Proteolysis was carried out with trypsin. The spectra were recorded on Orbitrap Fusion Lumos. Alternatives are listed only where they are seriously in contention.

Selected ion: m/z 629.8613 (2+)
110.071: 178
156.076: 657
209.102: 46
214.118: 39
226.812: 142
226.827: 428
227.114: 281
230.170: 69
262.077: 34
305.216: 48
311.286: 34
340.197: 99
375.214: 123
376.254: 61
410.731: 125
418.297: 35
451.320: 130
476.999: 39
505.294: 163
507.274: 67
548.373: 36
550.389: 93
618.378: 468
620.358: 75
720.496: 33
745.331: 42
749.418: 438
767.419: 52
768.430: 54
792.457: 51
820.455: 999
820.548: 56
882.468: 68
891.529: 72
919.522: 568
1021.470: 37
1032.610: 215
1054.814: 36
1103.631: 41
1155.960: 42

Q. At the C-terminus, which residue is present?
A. Residue: histidine (H).

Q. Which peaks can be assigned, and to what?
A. 820.455: b5, 156.076: y1, 919.522: b6, 618.378: b3, 749.418: b4, 227.114: y2, 1032.610: b7, 110.071: Imm-H, 505.294: b2, 340.197: y3, 891.529: a6, 376.254: b1, 792.457: a5, 305.216: tag ion, 209.102: y2-H2O

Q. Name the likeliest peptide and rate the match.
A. (+304.21)-AELMAVLAH - 99%